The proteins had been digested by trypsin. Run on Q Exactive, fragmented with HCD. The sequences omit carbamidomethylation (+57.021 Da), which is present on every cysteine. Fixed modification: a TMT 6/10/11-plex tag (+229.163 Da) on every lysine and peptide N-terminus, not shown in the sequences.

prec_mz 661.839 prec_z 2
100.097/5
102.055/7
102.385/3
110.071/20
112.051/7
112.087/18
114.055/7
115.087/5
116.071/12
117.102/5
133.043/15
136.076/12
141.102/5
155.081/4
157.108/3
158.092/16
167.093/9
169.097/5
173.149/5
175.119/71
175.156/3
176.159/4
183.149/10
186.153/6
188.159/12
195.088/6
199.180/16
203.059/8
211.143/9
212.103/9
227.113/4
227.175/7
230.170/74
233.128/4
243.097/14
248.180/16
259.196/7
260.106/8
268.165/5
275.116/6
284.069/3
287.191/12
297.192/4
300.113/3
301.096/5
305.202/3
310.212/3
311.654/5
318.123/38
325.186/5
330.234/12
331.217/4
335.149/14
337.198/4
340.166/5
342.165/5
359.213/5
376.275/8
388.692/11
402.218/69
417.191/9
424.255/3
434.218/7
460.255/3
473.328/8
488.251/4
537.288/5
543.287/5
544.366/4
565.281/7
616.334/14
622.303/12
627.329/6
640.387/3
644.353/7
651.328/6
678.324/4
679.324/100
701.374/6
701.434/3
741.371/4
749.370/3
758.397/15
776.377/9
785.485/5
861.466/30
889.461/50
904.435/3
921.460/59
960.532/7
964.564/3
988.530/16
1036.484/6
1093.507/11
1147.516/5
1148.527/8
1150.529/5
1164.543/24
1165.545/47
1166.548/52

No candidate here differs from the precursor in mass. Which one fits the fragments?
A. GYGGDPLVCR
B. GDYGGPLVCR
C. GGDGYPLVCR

B fits best. Totals of matched b and y ions: 10 for A, 16 for B and 10 for C.

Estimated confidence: confident
Peak annotations:
immonium R-NH3 112.09
immonium C(cam) 133.04
immonium Y 136.08
int. GP 155.08
y1-H2O 157.11
y1-NH3 158.09
y1 175.12
int. PL-CO 183.15
int. PL 211.14
int. GGP 212.10
intact tag 230.17
a1 259.20
int. VC 260.11
int. GPL 268.17
b1 287.19
int. PLV 310.21
y2-NH3 318.12
int. GGPL 325.19
y2 335.15
b2 402.22
y3-NH3 417.19
y3 434.22
a3 537.29
b3 565.28
b4 622.30
y5-NH3 627.33
y5 644.35
a5 651.33
b5 679.32
y6 701.37
y7-NH3 741.37
y7 758.40
b6 776.38
a7 861.47
b7 889.46
y8-NH3 904.44
y8 921.46
a8 960.53
b8 988.53
y9 1036.48